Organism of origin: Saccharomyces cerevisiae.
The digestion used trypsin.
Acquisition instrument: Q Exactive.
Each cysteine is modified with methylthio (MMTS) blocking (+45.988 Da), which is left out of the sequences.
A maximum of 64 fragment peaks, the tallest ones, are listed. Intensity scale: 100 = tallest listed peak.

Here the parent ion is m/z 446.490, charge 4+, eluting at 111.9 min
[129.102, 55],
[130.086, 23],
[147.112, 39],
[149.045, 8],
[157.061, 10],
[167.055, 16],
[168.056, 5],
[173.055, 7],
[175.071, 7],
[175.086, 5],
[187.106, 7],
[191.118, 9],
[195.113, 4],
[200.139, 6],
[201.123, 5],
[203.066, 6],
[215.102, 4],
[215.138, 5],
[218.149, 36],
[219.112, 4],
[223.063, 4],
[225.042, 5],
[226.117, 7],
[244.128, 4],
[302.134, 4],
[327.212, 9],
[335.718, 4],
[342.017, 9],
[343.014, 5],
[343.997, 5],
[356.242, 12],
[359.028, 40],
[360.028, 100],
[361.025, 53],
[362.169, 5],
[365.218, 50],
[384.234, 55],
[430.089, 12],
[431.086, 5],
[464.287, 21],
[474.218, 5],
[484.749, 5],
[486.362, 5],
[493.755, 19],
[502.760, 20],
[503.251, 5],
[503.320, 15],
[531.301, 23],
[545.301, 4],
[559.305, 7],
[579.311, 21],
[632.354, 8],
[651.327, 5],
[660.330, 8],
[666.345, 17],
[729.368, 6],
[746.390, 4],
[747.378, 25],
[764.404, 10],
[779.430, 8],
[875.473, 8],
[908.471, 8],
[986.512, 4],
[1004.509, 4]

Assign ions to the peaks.
y1 +K 147.112 | y2 +A 218.149 | y3 +F 365.218 | y4 +V 464.287 | y5 +D 579.311 | y6 +S 666.345 | y7 +I 779.430 | y8 +E 908.471 | b3 +RLG 327.212 | b4 +G 384.234 | b5 +F 531.301 | b6 +T 632.354 | b7 +D 747.378 | b8 +K 875.473 | b9 +E 1004.509 | b9++ 502.760 | b10++ +I 559.305 | b12++ +SD 660.330 | y1-H2O 129.102 | y1-NH3 130.086 | y2-H2O 200.139 | y2-NH3 201.123 | b7-H2O 729.368 | b9-H2O 986.512 | b9-H2O++ 493.755 | b12-H2O++ 651.327 | a4 356.242 | internal-SD-CO 175.071 | internal-DV-CO 187.106 | internal-FA-CO 191.118 | internal-SD 203.066 | internal-DV 215.102 | internal-FA 219.112 | internal-DK 244.128 | internal-SDV 302.134 | internal-DVF 362.169 | internal-TDKE 474.218

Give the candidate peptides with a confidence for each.
RLGGFTDKEISDVFAK
P(correct): 0.99
Lower-ranked matches: nothing close